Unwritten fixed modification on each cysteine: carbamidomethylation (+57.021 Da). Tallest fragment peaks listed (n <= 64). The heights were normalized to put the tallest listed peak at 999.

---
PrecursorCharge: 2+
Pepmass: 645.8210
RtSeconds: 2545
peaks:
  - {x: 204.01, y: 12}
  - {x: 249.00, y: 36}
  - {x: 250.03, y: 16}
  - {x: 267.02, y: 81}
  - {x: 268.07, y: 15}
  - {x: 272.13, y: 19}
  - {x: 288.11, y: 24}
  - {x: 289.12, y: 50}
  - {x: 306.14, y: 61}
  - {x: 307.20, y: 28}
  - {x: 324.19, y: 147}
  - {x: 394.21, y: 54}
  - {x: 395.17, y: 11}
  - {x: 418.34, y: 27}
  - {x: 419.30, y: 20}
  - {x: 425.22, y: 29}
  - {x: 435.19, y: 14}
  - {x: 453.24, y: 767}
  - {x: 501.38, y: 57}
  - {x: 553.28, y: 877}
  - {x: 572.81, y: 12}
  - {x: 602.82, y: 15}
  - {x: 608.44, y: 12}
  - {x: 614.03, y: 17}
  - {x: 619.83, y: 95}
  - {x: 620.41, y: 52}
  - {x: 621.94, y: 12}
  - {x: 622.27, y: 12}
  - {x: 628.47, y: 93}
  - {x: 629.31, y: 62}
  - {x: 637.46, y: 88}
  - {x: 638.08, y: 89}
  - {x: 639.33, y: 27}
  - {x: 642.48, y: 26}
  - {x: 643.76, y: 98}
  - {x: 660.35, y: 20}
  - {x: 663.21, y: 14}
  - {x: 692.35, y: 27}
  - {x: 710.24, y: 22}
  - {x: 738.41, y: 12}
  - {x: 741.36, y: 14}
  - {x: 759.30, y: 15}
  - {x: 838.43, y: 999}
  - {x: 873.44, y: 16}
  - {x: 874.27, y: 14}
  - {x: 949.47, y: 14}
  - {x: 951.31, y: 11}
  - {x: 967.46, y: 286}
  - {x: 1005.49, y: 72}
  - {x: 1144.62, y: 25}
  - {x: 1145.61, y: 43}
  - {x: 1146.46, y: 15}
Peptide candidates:
1. SVHEPCYTGLK (prob. 0.99)
Modified residues: only the fixed ones; Formula: C56H87N15O18S; Share of listed intensity explained: 51%; Bond coverage: 5 of 10; Source protein: ATP synthase subunit alpha (atpA, S7UXU7); Residues: 141-151; Species: Desulfococcus multivorans; Precursor neutral mass: 1289.627 Da; Residues the ladder does not order: S1-H3, P5-C6, T8-L10
Fragment annotation:
| m/z | ion |
|---|---|
| 418.34 | y4 |
| 838.43 | y7 +PCY |
| 967.46 | y8 +E |
| 324.19 | b3 +SVH |
| 453.24 | b4 +E |
| 710.24 | b6 +PC |
| 1144.62 | b10 |
| 306.14 | b3-H2O |
| 692.35 | b6-H2O |
| 425.22 | a4 |

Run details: Source species: Desulfococcus multivorans DSM 2059. The sample: strain: 1be1 (DSM 2059); material: cells; extract: whole-cell lysate, tryptic digest (soluble proteins, shotgun). The protease used was trypsin. Recorded on Bruker Daltonics amaZon series. The fragment scans are low resolution (about ±0.5 m/z).